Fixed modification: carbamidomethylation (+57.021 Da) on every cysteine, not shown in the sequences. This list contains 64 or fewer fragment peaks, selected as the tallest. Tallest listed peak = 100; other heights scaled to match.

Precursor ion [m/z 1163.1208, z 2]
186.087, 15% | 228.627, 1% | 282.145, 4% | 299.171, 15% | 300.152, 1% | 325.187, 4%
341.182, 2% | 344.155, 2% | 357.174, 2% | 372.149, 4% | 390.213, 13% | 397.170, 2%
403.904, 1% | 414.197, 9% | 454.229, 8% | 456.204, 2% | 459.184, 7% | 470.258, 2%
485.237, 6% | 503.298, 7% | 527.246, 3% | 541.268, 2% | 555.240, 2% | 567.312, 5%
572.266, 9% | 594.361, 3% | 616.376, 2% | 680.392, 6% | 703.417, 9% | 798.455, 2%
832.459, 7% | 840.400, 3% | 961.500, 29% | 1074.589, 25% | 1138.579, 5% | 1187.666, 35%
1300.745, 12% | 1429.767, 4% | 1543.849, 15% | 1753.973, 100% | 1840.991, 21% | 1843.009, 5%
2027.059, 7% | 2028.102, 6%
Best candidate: NALDASPINEILIEESLLGWK (99%)
Formula: C105H169N25O34 | Calculated mass: 2324.2264 Da | Error: +0.3 ppm | Bond coverage: 16 of 20 | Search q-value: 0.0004 | From protein: Carbamoyl phosphate synthase large chain (carB, O25577) | Position in protein: 192-212 | Neutral mass: 2324.227 Da | Residues whose order the peaks leave open: N1-A2, P7-I8, G19-K21
Peaks accounted for:
* 390.213 = y3
* 503.298 = y4
* 616.376 = y5
* 703.417 = y6
* 832.459 = y7
* 961.500 = y8
* 1074.589 = y9
* 1187.666 = y10
* 1300.745 = y11
* 1429.767 = y12
* 1543.849 = y13
* 1753.973 = y15
* 1840.991 = y16
* 2027.059 = y18
* 186.087 = b2
* 299.171 = b3
* 414.197 = b4
* 485.237 = b5
* 572.266 = b6
* 1138.579 = b11
* 282.145 = b3-17
* 397.170 = b4-17
* 555.240 = b6-17
* 325.187 = PIN internal
* 357.174 = INE internal
* 454.229 = PINE internal
* 470.258 = INEI internal
* 567.312 = PINEI internal
* 680.392 = PINEIL internal

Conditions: The protease used was trypsin.